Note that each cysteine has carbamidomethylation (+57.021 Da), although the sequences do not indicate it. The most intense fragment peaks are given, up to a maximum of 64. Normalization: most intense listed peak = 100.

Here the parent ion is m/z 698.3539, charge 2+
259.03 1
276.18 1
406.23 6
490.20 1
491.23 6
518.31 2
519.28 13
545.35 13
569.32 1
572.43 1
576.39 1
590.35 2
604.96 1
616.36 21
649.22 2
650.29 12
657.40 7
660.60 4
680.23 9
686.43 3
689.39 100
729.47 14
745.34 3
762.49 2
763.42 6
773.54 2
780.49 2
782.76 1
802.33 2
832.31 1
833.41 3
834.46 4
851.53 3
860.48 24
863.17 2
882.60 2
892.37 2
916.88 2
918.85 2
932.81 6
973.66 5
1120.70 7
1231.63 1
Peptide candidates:
* QM(+15.99)FIMLAPTAEK, probability 99%
PTMs: oxidation on M2; Chemical formula: C62H102N14O18S2; Calculated mass: 1394.6938 Da; Matched intensity: 76%; Species: Staphylococcus aureus; Precursor neutral mass: 1394.693 Da; Order not fixed by the main ion series: Q1-F3, P8-K12
Peak identities:
259.03 1 none
276.18 1 none
406.23 6 b3-NH3
490.20 1 none
491.23 6 none
518.31 2 b4-H2O
519.28 13 b4-NH3
545.35 13 y5
569.32 1 none
572.43 1 none
576.39 1 none
590.35 2 none
604.96 1 none
616.36 21 y6
649.22 2 b5-H2O
650.29 12 b5-NH3
657.40 7 none
660.60 4 none
680.23 9 none
686.43 3 none
689.39 100 p-H2O^2
729.47 14 y7
745.34 3 none
762.49 2 none
763.42 6 b6-NH3
773.54 2 none
780.49 2 b6
782.76 1 none
802.33 2 none
832.31 1 none
833.41 3 b7-H2O
834.46 4 b7-NH3
851.53 3 b7
860.48 24 y8
863.17 2 none
882.60 2 none
892.37 2 none
916.88 2 none
918.85 2 none
932.81 6 none
973.66 5 y9
1120.70 7 none
1231.63 1 b11-H2O

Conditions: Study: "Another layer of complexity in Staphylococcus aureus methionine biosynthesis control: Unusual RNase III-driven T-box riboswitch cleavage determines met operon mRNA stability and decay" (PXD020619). Sample origin: Staphylococcus aureus subsp. aureus str. Newman. The study examines how a T-box riboswitch and RNase III/RNase J-mediated RNA decay control the methionine biosynthesis operon metICFE-mdh in Staphylococcus aureus. For proteomics, bacteria grown in chemically defined medium without methionine were given methionine and sampled over time, both for label-free protein quantification and for protein half-life determination by a SILAC-style heavy/light arginine and lysine medium switch. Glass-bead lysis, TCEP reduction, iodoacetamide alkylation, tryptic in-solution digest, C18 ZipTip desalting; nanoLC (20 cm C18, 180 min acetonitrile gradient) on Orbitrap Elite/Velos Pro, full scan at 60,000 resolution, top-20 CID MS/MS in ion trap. Conditions of this sample: strain: Newman; material: cells; medium: chemically defined medium without methionine; treatment: methionine addition after methionine deprivation; dose: 10 mM methionine. Protein cleavage by trypsin. Fragment m/z values are accurate only to about 0.5.